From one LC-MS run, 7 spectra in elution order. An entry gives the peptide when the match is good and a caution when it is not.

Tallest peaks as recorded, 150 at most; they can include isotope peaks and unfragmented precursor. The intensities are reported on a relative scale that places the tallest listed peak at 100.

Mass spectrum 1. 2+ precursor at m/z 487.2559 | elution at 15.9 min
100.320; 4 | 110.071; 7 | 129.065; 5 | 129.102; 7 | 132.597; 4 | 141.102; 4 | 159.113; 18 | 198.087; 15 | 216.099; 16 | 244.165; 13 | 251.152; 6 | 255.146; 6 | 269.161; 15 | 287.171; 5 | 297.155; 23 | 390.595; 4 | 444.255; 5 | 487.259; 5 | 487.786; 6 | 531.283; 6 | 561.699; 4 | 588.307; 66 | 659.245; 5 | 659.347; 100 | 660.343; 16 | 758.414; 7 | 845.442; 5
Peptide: no peptide assigned

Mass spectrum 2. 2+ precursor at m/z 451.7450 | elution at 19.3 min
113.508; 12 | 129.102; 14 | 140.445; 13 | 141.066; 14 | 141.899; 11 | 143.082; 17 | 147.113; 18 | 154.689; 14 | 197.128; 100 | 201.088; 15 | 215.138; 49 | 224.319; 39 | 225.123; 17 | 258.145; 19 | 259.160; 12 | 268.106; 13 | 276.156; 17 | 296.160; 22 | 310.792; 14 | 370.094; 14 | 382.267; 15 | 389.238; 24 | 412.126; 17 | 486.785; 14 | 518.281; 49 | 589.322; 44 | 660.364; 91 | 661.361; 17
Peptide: ELAAELEK, probability 98%
Explained peaks: y1-H2O (129.10), int. AA (143.08), y1 (147.11), int. AE (201.09), a2 (215.14), b2-H2O (225.12), y2-H2O (258.15), y2 (276.16), b3-H2O (296.16), y3 (389.24), y4 (518.28), y5 (589.32), y6 (660.36), y6 13C (661.36)

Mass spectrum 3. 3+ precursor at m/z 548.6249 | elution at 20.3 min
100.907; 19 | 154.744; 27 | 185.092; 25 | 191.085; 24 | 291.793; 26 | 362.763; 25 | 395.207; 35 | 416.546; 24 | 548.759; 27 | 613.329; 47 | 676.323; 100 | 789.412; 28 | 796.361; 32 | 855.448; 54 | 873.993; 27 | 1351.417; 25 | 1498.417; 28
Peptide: VRDLELELDEEKR, probability 90%
Explained peaks: y6^2+ (395.21), b5 (613.33), y5 (676.32), y6 (789.41), b7 (855.45)

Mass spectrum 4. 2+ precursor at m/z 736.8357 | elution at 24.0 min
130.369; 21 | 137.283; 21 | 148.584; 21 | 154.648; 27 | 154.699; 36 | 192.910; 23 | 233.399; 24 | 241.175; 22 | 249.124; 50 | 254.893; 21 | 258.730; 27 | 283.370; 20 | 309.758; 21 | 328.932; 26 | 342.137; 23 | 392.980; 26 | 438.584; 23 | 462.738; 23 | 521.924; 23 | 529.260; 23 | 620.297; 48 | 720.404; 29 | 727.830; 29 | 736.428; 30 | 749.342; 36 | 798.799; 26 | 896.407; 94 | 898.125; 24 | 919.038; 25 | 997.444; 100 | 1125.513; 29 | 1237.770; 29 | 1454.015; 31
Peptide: EFAQTFETSEQR, probability 90%
Explained peaks: a2 (249.12), y5 (620.30), precursor-H2O^2+ (727.83), y6 (749.34), y7 (896.41), y9 (1125.51)

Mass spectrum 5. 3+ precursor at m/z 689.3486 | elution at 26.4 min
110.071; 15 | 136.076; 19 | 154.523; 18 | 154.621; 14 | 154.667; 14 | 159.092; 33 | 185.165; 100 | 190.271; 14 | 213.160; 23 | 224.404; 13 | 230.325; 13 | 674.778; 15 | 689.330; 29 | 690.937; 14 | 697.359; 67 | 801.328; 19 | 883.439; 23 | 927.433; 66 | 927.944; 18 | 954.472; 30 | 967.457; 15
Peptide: IVPSHGVC[Carbamidomethyl]YVAWGGLEHGK, probability 60%
Explained peaks: H immonium (110.07), Y immonium (136.08), W immonium (159.09), a2 (185.17), b2 (213.16), y7 (697.36), y8 (883.44), y17^2+ (927.43), y9 (954.47)

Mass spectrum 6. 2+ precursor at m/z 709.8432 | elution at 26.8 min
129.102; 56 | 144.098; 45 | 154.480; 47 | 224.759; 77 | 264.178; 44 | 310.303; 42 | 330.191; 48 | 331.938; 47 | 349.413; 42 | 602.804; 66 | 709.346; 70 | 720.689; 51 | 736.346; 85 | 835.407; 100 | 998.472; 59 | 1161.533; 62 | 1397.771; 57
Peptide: KEYYVAVMMER, probability 90%
Explained peaks: y6 (736.35), y7 (835.41), y8 (998.47), y9 (1161.53)

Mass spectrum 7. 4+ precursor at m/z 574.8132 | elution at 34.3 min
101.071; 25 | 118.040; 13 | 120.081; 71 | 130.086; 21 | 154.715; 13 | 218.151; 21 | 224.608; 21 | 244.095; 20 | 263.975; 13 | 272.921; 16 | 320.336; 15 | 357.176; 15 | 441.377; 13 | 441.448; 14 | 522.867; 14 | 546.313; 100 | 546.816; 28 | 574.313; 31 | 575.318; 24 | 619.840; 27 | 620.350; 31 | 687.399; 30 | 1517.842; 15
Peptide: KKHQEIVIDFQDQIDQLAK, probability 60%
Explained peaks: Q immonium (101.07), F immonium (120.08), y1-NH3 (130.09), y2 (218.15), int. QD (244.10), int. DQI (357.18), b9^2+ (546.31), b9^2+ 13C (546.82), b10^2+ (619.84), y6 (687.40)

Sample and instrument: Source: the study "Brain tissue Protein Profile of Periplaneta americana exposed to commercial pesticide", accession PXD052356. The sample was prepared from Periplaneta americana. Proteome of brain tissue from American cockroaches killed by exposure to a commercial pesticide (Laxman Rekha) was profiled to identify proteins expressed under pesticide stress. A single pooled brain lysate from treated insects was analysed. Brain lysate in urea/thiourea buffer, TCEP/DTT reduction, trypsin digestion, desalting; EASY-nLC 1200 with PepMap C18 50 cm column, 60 min gradient; Q Exactive Plus Orbitrap, m/z 350-2000. Sample conditions: material: brain tissue; treatment: commercial pesticide (Laxman Rekha). The protease used was trypsin. Fragmented by HCD.